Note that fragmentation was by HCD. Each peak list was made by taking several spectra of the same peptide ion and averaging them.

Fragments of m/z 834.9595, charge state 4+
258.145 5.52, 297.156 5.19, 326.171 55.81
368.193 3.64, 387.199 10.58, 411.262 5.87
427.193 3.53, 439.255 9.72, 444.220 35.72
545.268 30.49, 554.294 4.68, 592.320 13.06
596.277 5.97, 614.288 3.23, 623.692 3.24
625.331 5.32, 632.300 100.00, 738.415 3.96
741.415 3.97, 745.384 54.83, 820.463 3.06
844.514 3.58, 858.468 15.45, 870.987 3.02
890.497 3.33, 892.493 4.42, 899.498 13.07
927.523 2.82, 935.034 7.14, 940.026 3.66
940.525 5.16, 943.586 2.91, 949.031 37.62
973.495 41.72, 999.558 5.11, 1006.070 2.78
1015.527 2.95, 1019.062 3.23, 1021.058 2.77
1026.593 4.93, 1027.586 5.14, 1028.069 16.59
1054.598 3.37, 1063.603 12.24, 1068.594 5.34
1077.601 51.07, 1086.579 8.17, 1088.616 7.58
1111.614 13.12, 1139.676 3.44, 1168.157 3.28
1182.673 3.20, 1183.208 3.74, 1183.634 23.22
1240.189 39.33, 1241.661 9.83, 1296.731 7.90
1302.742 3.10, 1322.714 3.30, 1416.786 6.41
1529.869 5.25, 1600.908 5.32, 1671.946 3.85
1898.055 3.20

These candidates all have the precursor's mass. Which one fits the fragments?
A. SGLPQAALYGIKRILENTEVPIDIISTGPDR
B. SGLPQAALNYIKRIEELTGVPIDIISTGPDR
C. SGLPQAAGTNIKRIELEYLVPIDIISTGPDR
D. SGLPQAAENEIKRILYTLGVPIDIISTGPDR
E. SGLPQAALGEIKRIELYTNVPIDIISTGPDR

Answer: B
Matching b and y ions: 19 for A, 23 for B, 18 for C, 20 for D and 19 for E.

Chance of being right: 99%
Fragment assignments: 258.15 [b3+], 297.16 [int(PQA)], 326.17 [int(PID)], 368.19 [int(PQAA)], 387.20 [y3+], 427.19 [y4-NH3+], 439.26 [int(PIDI)], 444.22 [y4+], 545.27 [y5+], 554.29 [b6+], 592.32 [y11++], 614.29 [y6-H2O+], 625.33 [b7+], 632.30 [y6+], 738.42 [b8+], 745.38 [y7+], 858.47 [y8+], 892.49 [b16++], 940.03 [b17-H2O++], 940.53 [b17-NH3++], 949.03 [b17++], 973.50 [y9+], 999.56 [b18++], 1015.53 [b10+], 1019.06 [b19-H2O++], 1028.07 [b19++], 1077.60 [b20++], 1086.58 [y10+], 1182.67 [b22++], 1183.63 [y11+], 1240.19 [b23++], 1296.73 [b24++]